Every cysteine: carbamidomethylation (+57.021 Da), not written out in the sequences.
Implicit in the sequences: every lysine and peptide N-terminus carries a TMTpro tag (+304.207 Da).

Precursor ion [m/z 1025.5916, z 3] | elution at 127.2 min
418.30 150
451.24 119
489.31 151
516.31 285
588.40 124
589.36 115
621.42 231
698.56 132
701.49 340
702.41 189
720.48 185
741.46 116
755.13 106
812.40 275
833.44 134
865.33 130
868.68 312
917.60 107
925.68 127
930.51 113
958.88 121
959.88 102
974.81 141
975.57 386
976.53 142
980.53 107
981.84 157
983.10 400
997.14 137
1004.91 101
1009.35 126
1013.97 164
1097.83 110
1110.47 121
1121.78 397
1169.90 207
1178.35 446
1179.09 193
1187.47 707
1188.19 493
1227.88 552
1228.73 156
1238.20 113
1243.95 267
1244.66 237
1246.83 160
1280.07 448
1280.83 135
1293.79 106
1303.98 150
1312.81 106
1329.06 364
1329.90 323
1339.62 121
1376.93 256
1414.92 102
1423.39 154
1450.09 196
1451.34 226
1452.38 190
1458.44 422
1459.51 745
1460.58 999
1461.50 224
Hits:
1. TKESGVGQININDNYLVGLK - almost certain
Calculated mass: 3073.7593 Da; Matched intensity: 22%; Bond coverage: 9 of 19; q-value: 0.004; From protein: KN motif and ankyrin repeat domain-containing protein 1 (KANK1, Q14678); Location: 756-775
Ions assigned: {"451.24": "y1", "621.42": "y3", "698.56": "b8++", "720.48": "y4", "755.13": "b9++", "812.40": "b10++", "833.44": "y5", "868.68": "b11++", "925.68": "b12++", "1121.78": "b15++", "1178.35": "b16++", "1227.88": "b17++", "1312.81": "b19++", "1339.62": "y9"}

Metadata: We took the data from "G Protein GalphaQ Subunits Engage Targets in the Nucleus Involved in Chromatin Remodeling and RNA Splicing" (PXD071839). Organism(s): Homo sapiens. Sample details: strain: HEK293A; material: cells; extract: streptavidin pulldown of biotinylated proteins; multiplexed conditions: Galphaq(Q209L)-TurboID, Galphaq(wild type)-TurboID, TurboID-CaaX control. Cleaved with trypsin. Recorded with CID fragmentation (instrument: Orbitrap Fusion). Fragments were measured at unit resolution, so match them within 0.5 m/z.